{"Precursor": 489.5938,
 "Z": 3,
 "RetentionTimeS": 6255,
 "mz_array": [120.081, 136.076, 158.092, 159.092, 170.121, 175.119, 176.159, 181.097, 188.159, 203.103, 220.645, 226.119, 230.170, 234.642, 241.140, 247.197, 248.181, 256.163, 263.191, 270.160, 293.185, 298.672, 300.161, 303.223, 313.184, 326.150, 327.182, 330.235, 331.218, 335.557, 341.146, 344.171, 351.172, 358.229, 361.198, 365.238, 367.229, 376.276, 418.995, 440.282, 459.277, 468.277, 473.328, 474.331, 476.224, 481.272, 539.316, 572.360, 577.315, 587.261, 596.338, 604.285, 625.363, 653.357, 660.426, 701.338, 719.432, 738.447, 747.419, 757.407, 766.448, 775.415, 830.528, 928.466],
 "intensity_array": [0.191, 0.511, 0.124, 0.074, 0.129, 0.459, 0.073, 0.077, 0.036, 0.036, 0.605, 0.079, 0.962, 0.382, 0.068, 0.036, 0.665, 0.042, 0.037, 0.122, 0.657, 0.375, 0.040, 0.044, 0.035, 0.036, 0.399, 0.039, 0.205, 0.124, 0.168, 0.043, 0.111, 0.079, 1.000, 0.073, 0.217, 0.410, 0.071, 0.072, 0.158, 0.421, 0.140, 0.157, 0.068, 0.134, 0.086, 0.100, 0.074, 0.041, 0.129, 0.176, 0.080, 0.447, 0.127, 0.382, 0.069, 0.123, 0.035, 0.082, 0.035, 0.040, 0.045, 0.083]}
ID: [TMT6plex]-THAGGLPQDWR
Confidence in the match: 99%
Calculated mass: 1465.7629 Da; Precursor mass error: -2.3 ppm; Share of listed intensity explained: 55%; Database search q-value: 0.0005; Protein match: Mucin-5AC (MUC5AC, P98088); Residues: 319-329; Taxon: Homo sapiens; Observed mass: 1465.760 Da; Specificity: one end was not made by the enzyme; Order not fixed by the main ion series: none
Peaks accounted for: [(158.092, "y_1-17"), (159.092, "Imm-W"), (175.119, "y_1"), (226.119, "int PQ"), (230.170, "tag ion"), (234.642, "b_2^2"), (270.160, "b_3^2"), (298.672, "b_4^2"), (303.223, "a_1"), (327.182, "b_5^2"), (331.218, "b_1"), (341.146, "int PQD"), (344.171, "y_2-17"), (351.172, "y_5^2"), (361.198, "y_2"), (440.282, "a_2"), (468.277, "b_2"), (476.224, "y_3"), (539.316, "b_3"), (587.261, "y_4-17"), (596.338, "b_4"), (604.285, "y_4"), (625.363, "a_5"), (653.357, "b_5"), (701.338, "y_5"), (738.447, "a_6"), (766.448, "b_6"), (928.466, "y_8")]

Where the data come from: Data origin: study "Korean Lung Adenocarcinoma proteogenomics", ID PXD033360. Sample species: Homo sapiens. Sample conditions: material: lung tissue; clinical group: never-smoker lung adenocarcinoma without EGFR or ALK alteration; extract: tryptic peptides, high-pH reversed-phase fraction, global proteome; fraction: 11. Digestion protease: trypsin. Spectra were acquired by HCD fragmentation; the instrument was Q Exactive.